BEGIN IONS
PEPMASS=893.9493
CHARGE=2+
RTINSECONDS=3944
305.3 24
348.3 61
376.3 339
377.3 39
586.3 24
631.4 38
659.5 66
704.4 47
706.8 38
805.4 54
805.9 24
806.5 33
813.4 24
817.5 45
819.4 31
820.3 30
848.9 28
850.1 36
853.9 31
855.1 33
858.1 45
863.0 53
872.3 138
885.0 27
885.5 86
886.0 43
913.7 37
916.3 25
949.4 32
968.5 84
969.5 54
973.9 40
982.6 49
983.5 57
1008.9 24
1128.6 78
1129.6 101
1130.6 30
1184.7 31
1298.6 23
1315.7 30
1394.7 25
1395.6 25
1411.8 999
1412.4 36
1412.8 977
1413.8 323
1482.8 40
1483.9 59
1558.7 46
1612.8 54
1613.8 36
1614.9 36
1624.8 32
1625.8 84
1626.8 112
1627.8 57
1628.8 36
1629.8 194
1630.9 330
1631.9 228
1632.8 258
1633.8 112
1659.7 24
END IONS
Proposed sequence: [TMTpro]-APWC[Carbamidomethyl]YTTNSQVR (secure, 99%)
Mods: a TMTpro tag on the N-terminus and carbamidomethylation on C4; Chemical formula: C72[13C]7H120N20[15N]2O23S; Calculated monoisotopic mass: 1785.8793 Da; Mass error: +2.7 ppm; Intensity explained: 35%; Bond coverage: 8 of 11; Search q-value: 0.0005; Source protein: Plasminogen (PLG, P12545); Taxon: Macaca mulatta; Measured neutral mass: 1785.884 Da; Stretches of unproven order: P2-W3, S9-V11
Matched peaks: a1 = 348.3, b1 = 376.3, b1+i = 377.3, y5-17 = 586.3, a3 = 631.4, b3 = 659.5, y6 = 704.4, y7 = 805.4, b4 = 819.4, precursor-18^2 = 885.0, y8 = 968.5, y8+i = 969.5, b5 = 982.6, y9 = 1128.6, b7 = 1184.7, b8 = 1298.6, y11-17 = 1394.7, y11-17+i = 1395.6, y11 = 1411.8, b11 = 1612.8, b11+i = 1613.8

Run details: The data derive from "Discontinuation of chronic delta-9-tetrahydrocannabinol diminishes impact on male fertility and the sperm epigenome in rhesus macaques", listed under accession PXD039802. Source species: Macaca mulatta. Digestion enzyme: trypsin. The measurements were made on Orbitrap Fusion. Fragment masses are of low resolution, good to about 0.5 m/z.